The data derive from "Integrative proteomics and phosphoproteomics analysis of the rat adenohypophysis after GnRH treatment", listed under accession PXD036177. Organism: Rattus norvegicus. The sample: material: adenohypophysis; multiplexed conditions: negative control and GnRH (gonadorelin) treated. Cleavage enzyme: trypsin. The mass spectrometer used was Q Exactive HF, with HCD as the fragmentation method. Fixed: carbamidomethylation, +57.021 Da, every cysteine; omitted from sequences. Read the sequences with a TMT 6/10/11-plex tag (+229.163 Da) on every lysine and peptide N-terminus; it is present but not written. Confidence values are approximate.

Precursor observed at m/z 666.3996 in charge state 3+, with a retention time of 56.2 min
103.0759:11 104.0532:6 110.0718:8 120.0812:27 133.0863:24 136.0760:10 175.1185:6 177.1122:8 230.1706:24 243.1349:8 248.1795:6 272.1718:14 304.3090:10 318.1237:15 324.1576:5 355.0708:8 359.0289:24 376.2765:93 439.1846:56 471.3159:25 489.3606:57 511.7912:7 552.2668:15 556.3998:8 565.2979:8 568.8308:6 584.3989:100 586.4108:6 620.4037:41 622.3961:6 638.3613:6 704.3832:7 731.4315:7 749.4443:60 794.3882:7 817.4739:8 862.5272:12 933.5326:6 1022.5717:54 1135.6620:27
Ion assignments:
* 104.0532 = immonium M
* 230.1706 = cleaved tag
* 243.1349 = int IE
* 324.1576 = int PPE
* 376.2765 = y1
* 439.1846 = int PPED
* 471.3159 = b2
* 489.3606 = y2
* 552.2668 = int PPEDL
* 556.3998 = a3
* 584.3989 = b3
* 620.4037 = y3
* 731.4315 = y4-H2O
* 749.4443 = y4
* 862.5272 = y5
* 1022.5717 = b7
* 1135.6620 = b8
Rank 1: LQIPPEDLIEMLK
Estimated confidence: 99%
PTMs: only the fixed ones | Calculated monoisotopic mass: 1996.1684 Da | Intensity explained: 71% | Backbone bonds with an ion: 8 of 12 | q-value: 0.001 | Source protein: Secretogranin-2 (Scg2, P10362) | Specificity: one end was not made by the enzyme